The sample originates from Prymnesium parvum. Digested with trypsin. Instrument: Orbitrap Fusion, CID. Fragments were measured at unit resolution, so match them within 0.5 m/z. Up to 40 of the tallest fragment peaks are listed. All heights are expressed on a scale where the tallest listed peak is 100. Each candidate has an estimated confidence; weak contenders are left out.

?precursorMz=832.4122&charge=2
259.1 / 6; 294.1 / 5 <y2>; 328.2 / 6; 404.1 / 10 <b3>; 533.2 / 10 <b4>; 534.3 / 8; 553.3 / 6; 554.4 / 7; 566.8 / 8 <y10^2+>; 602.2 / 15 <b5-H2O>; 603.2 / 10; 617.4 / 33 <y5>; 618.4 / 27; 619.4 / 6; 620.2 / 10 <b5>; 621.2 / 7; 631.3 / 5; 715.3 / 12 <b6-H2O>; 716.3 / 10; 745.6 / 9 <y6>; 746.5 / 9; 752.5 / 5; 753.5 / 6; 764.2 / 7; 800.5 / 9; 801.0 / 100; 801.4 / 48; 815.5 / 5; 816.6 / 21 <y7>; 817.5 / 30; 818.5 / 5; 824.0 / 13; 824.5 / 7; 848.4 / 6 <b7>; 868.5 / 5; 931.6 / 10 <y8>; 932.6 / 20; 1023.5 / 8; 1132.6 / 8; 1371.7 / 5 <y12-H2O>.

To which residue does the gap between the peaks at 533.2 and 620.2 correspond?
Taking the difference yields 87.0, in agreement with serine (S), residue mass 87.0.

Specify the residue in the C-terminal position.
K, that is, lysine.

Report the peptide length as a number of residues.
It contains 14 residues.

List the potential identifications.
[-17.0265]-QYEESLDAKPLLM[+15.9949]K
Est. probability: 99%
Other candidates: none close

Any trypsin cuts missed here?
None present.